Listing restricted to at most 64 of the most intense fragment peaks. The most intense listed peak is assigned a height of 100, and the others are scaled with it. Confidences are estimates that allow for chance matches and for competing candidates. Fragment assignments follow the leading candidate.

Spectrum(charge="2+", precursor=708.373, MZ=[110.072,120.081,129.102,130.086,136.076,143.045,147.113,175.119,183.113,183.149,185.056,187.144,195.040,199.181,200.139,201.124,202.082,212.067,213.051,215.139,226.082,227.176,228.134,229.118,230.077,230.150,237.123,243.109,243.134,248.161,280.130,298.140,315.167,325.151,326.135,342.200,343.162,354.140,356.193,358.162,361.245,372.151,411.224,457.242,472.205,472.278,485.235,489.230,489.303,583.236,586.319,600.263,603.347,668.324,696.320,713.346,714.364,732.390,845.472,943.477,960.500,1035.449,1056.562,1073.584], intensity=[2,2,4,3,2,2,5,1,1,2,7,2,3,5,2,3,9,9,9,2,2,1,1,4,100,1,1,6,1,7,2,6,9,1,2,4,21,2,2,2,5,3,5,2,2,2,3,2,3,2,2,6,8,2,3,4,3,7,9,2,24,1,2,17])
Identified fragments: 147.113 [y1 +K]; 248.161 [y2 +T]; 361.245 [y3 +I]; 489.303 [y4 +Q]; 603.347 [y5 +N]; 732.390 [y6 +E]; 845.472 [y7 +L]; 960.500 [y8 +D]; 1073.584 [y9 +I]; 230.077 [b2 +DN]; 343.162 [b3 +I]; 129.102 [y1-H2O]; 130.086 [y1-NH3]; 230.150 [y2-H2O]; 472.278 [y4-NH3]; 586.319 [y5-NH3]; 943.477 [y8-NH3]; 1056.562 [y9-NH3]; 212.067 [b2-H2O]; 213.051 [b2-NH3]; 325.151 [b3-H2O]; 326.135 [b3-NH3]; 202.082 [a2]; 315.167 [a3]; 187.144 [int IT-CO]; 199.181 [int II-CO]; 200.139 [int NI-CO]; 201.124 [int ID-CO]; 215.139 [int IT]; 227.176 [int II]; 228.134 [int NI]; 229.118 [int ID]; 243.109 [int NQ]; 243.134 [int LE]; 342.200 [int IID]; 354.140 [int ENQ-H2O]; 356.193 [int NQI]; 358.162 [int DLE]; 372.151 [int ENQ]; 457.242 [int NQIT]; 472.205 [int DLEN]; 485.235 [int LENQ]
Hits: {"DNIIDLENQITK": "99%"}
Molecular formula: C60H102N16O23
Monoisotopic mass: 1414.7304 Da
Bonds covered: 10 of 11
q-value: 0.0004
Precursor neutral mass: 1414.731 Da
Residues the ladder does not order: D1-N2

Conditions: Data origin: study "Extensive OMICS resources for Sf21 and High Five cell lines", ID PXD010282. Species listed for the study: Spodoptera frugiperda and Trichoplusia ni. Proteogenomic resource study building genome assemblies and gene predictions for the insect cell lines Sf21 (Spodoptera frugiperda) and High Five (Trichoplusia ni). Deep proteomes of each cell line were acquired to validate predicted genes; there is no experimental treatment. Conditions of this sample: strain: Sf21; material: cells; extract: tryptic peptides, high pH reversed-phase prefractionated; method: MaxQuant Andromeda peak list, HCD FTMS. Proteins were cut into peptides with trypsin. The peak lists were processed by MaxQuant, which moves fragments of known charge to their 1+ m/z.